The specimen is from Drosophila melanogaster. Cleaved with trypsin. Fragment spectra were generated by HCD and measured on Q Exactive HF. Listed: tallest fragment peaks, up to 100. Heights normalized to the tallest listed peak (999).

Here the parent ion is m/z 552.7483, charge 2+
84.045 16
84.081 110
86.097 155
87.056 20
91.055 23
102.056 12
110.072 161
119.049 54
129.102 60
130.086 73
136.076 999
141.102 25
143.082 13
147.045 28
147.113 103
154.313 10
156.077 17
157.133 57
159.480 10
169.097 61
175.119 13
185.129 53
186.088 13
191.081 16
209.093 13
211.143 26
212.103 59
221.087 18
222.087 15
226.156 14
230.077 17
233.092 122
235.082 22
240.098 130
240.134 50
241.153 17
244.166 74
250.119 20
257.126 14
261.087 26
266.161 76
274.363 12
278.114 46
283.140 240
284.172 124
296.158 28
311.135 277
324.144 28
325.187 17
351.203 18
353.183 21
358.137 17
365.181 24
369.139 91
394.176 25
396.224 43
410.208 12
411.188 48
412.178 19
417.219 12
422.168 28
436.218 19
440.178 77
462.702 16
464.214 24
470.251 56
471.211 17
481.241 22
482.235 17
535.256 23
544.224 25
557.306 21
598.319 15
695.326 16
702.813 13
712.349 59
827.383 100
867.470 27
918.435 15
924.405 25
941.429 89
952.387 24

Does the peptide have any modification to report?
Nope.

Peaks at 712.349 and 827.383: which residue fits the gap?
The spacing of 115.034 matches aspartate (D), whose residue mass is 115.027.

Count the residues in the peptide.
The peptide has 8 residues.

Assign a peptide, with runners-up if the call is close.
YNDNQWHK, 0.99

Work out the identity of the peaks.
147.113 (y1) | 284.172 (y2) | 470.251 (y3) | 598.319 (y4) | 712.349 (y5) | 827.383 (y6) | 941.429 (y7) | 471.211 (y7^2) | 278.114 (b2) | 129.102 (y1-18) | 130.086 (y1-17) | 266.161 (y2-18) | 695.326 (y5-17) | 924.405 (y7-17) | 462.702 (y7-17^2) | 261.087 (b2-17) | 250.119 (a2) | 544.224 (precursor-17^2) | 230.077 (int ND) | 324.144 (int WH) | 358.137 (int DNQ) | 84.045 (imm. Q-17) | 84.081 (imm. K-17) | 87.056 (imm. N) | 110.072 (imm. H) | 136.076 (imm. Y)

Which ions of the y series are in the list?
y1, y2, y3, y4, y5, y6 and y7.

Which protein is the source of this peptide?
Laminin subunit alpha (LanA, Q00174), residues 2955 to 2962; the same sequence is also encoded elsewhere (other genes: 1).

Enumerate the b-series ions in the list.
b2.

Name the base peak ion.
Peak m/z 136.076 -> imm. Y: the immonium ion of tyrosine.